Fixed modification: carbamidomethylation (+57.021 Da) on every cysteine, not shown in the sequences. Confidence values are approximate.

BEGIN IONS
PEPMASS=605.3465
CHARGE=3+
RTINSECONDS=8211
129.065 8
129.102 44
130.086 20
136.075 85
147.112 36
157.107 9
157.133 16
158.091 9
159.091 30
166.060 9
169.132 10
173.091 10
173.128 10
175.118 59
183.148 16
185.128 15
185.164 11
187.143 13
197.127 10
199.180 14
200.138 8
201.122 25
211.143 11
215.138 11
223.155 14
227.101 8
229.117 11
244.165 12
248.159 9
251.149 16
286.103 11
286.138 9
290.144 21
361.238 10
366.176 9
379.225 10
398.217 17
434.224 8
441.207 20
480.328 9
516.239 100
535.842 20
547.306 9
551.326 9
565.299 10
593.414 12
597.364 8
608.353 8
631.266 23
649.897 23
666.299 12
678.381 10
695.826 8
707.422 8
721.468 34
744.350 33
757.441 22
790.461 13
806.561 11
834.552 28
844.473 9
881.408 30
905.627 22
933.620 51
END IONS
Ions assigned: y1 at 175.118, y2 at 290.144, y4 at 516.239, y5 at 631.266, y6 at 744.350, y7 at 881.408, y7^2+ at 441.207, b4 at 480.328, b5 at 593.414, b6 at 721.468, b6^2+ at 361.238, b7 at 834.552, b8 at 933.620, b9^2+ at 535.842, b11^2+ at 649.897, y1-H2O at 157.107, y1-NH3 at 158.091, a7 at 806.561, a8 at 905.627, internal PL-CO at 183.148, internal ID-CO at 201.122, internal PL at 211.143, internal HI-CO at 223.155, internal PE at 227.101, internal ID at 229.117, internal HI at 251.149, internal HID at 366.176
Putative peptide: RPLILQLVHIDPEDR
Confidence: 99%
Other candidates: -
Modified residues: none | Elemental formula: C81H136N24O23 | Calculated mass: 1813.0210 Da | Error: -1.8 ppm | Bonds covered: 10 of 14 | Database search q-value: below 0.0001 | Protein: Dynamin-1-like protein (DNM1L, A0A671VEB2) | Location: 61-75 | Measured neutral mass: 1813.018 Da

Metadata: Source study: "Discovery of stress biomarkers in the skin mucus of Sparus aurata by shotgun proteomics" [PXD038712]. Source species: Sparus aurata. Recorded for this sample: material: skin mucus; treatment: hypoxia. Digestion: trypsin. Source instrument: Q Exactive.